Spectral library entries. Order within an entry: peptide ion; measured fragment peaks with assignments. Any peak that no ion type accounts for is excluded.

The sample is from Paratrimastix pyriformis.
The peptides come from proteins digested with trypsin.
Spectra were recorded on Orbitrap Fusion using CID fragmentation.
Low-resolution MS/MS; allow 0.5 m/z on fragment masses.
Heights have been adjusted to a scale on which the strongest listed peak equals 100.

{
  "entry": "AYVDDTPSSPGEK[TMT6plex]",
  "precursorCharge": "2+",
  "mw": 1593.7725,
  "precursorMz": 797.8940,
  "peaks": {"1219.6": [5, "b12"], "1146.7": [3, "y9"], "1031.6": [12, "y8"], "937.5": [2, "b9 iso1"], "936.3": [10, "b9"], "930.6": [100, "y7"], "918.4": [14, "b9-18"], "849.2": [4, "b8"], "833.5": [2, "y6"], "788.9": [24, "parent-18(2+)"], "746.3": [7, "y5"], "680.8": [11, "y11(2+)"], "665.3": [35, "b6"], "660.5": [2, "y4 iso1"], "659.4": [51, "y4"], "647.3": [9, "b6-18"], "631.5": [4, "y10(2+)"], "564.3": [3, "b5"], "546.3": [2, "b5-18"], "516.4": [2, "y8(2+)"], "465.9": [3, "y7(2+)"], "376.3": [6, "y1"], "334.2": [2, "b3"]}
}
Est. probability: 99%

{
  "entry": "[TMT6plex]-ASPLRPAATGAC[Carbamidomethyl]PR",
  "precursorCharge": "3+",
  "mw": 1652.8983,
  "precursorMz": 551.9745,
  "peaks": {"900.6": [100, "y9"], "737.4": [26, "b5-17"], "732.5": [15, "y7"], "691.9": [77, "b12(2+)"], "677.6": [43, "y13(2+)"], "661.3": [27, "y6"], "633.9": [14, "y12(2+)"], "611.8": [28, "b11(2+)"], "603.0": [10, "b11-18(2+)"], "598.2": [32, "b4"], "576.4": [14, "b10(2+) or y11-18(2+)"], "560.3": [13, "y5"], "546.1": [48, "parent-18(3+)"], "503.3": [6, "y4"], "486.3": [6, "y4-17"], "450.7": [29, "y9(2+)"], "388.3": [29, "b2"], "377.8": [96, "b5(2+)"], "301.3": [6, "b1"]}
}
Est. probability: 99%

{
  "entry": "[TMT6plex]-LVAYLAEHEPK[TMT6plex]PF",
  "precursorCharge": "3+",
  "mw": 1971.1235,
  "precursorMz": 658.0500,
  "peaks": {"989.7": [14, "b7"], "984.5": [1, "y6 iso1"], "983.5": [2, "y6"], "861.6": [3, "b6 iso1"], "860.6": [6, "b6"], "847.7": [3, "y5 iso1"], "846.5": [8, "y5"], "828.4": [3, "y5-18"], "790.5": [3, "b5 iso1"], "789.5": [5, "b5"], "718.4": [23, "y4 iso1"], "717.4": [55, "y4"], "676.4": [5, "b4"], "652.2": [8, "parent-18(3+)"], "628.6": [100, "b9(2+)"], "570.9": [29, "b11(3+)"], "563.8": [22, "b8(2+)"], "492.4": [9, "y6(2+)"]}
}
Est. probability: 99%